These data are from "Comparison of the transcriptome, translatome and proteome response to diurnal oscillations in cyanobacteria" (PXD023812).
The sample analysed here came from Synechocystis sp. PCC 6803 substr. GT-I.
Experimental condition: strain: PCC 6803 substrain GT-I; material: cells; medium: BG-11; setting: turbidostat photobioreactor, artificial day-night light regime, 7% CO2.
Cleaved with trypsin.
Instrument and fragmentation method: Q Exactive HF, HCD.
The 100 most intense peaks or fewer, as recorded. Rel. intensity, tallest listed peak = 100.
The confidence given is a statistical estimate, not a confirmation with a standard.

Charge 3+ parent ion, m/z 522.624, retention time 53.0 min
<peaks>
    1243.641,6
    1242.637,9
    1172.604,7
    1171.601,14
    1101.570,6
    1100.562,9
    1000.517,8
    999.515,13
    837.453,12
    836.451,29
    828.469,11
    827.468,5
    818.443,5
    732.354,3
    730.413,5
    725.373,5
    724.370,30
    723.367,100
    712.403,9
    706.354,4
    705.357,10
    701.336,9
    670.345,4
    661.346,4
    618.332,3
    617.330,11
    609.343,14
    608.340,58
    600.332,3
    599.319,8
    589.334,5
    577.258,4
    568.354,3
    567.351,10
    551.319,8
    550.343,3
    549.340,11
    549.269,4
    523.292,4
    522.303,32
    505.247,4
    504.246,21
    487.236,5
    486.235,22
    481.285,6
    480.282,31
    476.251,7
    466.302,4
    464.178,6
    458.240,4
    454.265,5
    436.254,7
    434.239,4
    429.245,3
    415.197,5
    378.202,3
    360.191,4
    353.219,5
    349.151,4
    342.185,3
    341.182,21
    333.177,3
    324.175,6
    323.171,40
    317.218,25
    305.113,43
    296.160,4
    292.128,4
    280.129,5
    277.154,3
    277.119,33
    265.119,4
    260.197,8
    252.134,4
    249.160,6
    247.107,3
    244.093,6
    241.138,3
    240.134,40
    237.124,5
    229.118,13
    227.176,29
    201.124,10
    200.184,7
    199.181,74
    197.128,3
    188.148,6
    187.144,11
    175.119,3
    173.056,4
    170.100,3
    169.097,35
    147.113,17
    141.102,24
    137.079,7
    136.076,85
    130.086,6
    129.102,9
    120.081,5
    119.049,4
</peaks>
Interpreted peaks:
y1 +K: 147.113
y2 +L: 260.197
y3 +G: 317.218
y4 +Y: 480.282
y5 +A: 551.319
y6 +G: 608.340
y7 +D: 723.367
y8 +L: 836.451
y9 +Y: 999.515
y10 +T: 1100.562
y11 +A: 1171.601
y12 +A: 1242.637
y13++ +P: 670.345
b2 +IL: 227.176
b5 +PAA: 466.302
b6 +T: 567.351
b7 +Y: 730.413
y1-H2O: 129.102
y1-NH3: 130.086
y6-NH3++: 296.160
y7-H2O: 705.357
y8-H2O: 818.443
y13-H2O++: 661.346
b6-H2O: 549.340
b7-H2O: 712.403
a2: 199.181
internal PA-CO: 141.102
internal PA: 169.097
internal DG: 173.056
internal LD-CO: 201.124
internal LD: 229.118
internal TY-CO: 237.124
internal PAA: 240.134
internal DGA: 244.093
internal TY-H2O: 247.107
internal YL-CO: 249.160
internal TY: 265.119
internal YL: 277.154
internal GAY: 292.128
internal PAAT: 341.182
internal GAYG: 349.151
internal LPAA: 353.219
internal TYL-H2O: 360.191
internal TYL: 378.202
internal PAATY: 504.246
internal PAATYL: 617.330
imm(Y): 136.076
imm(Y) iso1: 137.079
internal PA iso1: 170.100
a2 iso1: 200.184
internal PAA iso1: 241.138
internal PAAT iso1: 342.185
y4 iso1: 481.285
internal PAATY iso1: 505.247
b6-H2O iso1: 550.343
b6 iso1: 568.354
y6 iso1: 609.343
internal PAATYL iso1: 618.332
y7-H2O iso1: 706.354
y7 iso1: 724.370
y7 iso2: 725.373
y8 iso1: 837.453
y9 iso1: 1000.517
y10 iso1: 1101.570
y11 iso1: 1172.604
y12 iso1: 1243.641
Interpretation: ILPAATYLDGAYGLK, 99%
Molecular formula: C74H116N16O21; Theoretical neutral mass: 1564.8501 Da; Share of listed intensity explained: 75%; Species: Synechocystis sp.; Measured neutral mass: 1564.850 Da